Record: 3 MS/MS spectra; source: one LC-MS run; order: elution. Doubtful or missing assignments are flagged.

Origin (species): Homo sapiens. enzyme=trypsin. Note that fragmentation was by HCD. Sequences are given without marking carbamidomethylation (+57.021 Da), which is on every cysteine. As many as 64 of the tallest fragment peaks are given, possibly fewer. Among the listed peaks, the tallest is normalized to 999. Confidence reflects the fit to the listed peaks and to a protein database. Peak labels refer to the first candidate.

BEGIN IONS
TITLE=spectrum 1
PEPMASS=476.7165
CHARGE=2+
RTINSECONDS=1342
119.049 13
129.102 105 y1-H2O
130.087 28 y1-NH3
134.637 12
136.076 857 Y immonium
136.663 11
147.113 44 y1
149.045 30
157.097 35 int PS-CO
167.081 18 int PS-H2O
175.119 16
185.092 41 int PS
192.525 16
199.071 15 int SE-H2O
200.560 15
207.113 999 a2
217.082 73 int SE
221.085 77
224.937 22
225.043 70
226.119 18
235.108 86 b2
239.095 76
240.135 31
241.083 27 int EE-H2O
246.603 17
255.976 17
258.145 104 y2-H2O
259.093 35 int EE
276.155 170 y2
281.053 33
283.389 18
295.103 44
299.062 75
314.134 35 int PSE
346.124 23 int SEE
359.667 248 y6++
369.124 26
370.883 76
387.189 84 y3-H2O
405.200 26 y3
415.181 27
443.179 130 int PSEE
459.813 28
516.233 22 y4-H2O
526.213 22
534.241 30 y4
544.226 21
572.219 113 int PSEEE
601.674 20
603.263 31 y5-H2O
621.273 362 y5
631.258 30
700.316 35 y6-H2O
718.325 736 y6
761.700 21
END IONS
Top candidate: AYPSEEEK [very high, 99%]

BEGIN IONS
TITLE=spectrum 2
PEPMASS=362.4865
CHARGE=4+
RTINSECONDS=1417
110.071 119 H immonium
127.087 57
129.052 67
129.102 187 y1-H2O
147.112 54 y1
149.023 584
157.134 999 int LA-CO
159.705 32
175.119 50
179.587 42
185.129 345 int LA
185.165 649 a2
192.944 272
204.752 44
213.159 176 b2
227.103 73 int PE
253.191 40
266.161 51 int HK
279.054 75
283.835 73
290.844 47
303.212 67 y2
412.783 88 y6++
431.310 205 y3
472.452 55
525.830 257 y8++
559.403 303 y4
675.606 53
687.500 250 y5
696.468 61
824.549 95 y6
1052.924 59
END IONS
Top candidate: VLALPEHKKKRK [very high, 99%]

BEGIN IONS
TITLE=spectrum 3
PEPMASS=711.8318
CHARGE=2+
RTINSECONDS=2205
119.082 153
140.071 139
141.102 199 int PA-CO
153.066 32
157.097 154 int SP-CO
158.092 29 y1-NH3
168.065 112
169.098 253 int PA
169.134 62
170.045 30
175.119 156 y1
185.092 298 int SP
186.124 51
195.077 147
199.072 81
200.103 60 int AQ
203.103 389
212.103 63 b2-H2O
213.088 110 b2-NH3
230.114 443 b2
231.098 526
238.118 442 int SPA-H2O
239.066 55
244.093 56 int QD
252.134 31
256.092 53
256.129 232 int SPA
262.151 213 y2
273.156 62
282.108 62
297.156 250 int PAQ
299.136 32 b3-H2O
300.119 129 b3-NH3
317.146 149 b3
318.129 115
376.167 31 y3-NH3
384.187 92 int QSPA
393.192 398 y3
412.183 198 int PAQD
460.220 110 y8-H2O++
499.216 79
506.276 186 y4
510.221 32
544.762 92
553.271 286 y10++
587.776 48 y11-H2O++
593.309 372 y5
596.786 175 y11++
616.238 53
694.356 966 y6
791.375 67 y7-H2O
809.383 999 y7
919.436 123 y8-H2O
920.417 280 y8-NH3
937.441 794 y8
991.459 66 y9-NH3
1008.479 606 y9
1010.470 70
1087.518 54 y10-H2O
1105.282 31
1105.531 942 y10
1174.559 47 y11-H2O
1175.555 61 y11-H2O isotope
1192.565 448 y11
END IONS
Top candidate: TQSPAQDTSIMSR isolated at M+1 [moderate, 70%] or TQ(deam)SPAQDTSIMSR [very low, 15%]
A deamidated peptide is hard to tell from a heavier isotope of the unmodified one.